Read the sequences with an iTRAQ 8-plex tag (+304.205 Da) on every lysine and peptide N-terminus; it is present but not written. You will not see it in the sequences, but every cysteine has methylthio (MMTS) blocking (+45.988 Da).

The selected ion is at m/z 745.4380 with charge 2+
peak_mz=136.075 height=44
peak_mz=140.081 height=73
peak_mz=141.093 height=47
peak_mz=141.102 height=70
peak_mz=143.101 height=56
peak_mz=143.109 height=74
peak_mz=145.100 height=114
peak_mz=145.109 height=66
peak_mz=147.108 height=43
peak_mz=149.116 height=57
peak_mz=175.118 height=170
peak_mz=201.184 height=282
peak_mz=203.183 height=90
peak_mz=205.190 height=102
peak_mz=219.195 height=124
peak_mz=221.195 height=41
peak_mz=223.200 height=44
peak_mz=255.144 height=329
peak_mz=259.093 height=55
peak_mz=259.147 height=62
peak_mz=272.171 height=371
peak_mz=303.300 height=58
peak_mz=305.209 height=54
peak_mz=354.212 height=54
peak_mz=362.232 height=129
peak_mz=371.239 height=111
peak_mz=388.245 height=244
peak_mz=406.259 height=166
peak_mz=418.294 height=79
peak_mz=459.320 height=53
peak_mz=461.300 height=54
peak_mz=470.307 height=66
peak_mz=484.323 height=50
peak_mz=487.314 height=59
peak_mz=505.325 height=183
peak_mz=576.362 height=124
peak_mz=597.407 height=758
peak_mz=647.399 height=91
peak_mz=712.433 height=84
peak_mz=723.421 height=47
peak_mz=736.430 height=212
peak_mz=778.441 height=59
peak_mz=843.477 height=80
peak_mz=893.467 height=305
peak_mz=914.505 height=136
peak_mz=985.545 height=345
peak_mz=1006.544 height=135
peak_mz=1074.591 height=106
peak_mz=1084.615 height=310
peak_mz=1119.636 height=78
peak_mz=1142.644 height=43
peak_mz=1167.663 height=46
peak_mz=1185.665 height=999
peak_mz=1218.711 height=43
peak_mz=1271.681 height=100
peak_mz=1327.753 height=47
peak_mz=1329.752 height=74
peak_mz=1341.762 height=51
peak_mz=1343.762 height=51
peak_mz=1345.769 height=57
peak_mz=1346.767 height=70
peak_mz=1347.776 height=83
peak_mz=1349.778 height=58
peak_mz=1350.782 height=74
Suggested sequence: TVAAMDLLVPR
Posterior probability: 0.99
Not ruled out: -
Chemical formula: C59[13C]7H116N17[15N]O18S
Intensity explained: 51%
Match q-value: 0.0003
Precursor neutral mass: 1488.861 Da
Order not fixed by the main ion series: none
What each peak is: 175.12 -> y1, 272.17 -> y2, 371.24 -> y3, 484.32 -> y4, 597.41 -> y5, 712.43 -> y6, 843.48 -> y7, 914.51 -> y8, 985.55 -> y9, 1084.62 -> y10, 406.26 -> b1, 505.33 -> b2, 576.36 -> b3, 647.40 -> b4, 778.44 -> b5, 893.47 -> b6, 1006.54 -> b7, 1119.64 -> b8, 1218.71 -> b9, 255.14 -> y2-17, 354.21 -> y3-17, 487.31 -> b2-18, 736.43 -> prec-18^2

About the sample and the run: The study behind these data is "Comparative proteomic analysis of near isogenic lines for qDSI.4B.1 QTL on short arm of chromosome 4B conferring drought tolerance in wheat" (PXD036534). Sample source (organism): Triticum aestivum. Flag leaf protein extracted in SDS buffer, chloroform/methanol precipitated, trypsin digested, reduced/alkylated (TCEP/MMTS), iTRAQ 8-plex labelled and pooled; high-pH C18 fractionation into 12 fractions; nanoLC C18 on Q Exactive HF, data-dependent MS/MS. Experimental condition: strain: near-isogenic line pair qDSI.4B.1-8; material: flag leaf; time: 7 days after anthesis; fraction: 8. Proteins were cut into peptides with trypsin. The spectra were recorded on Q Exactive HF.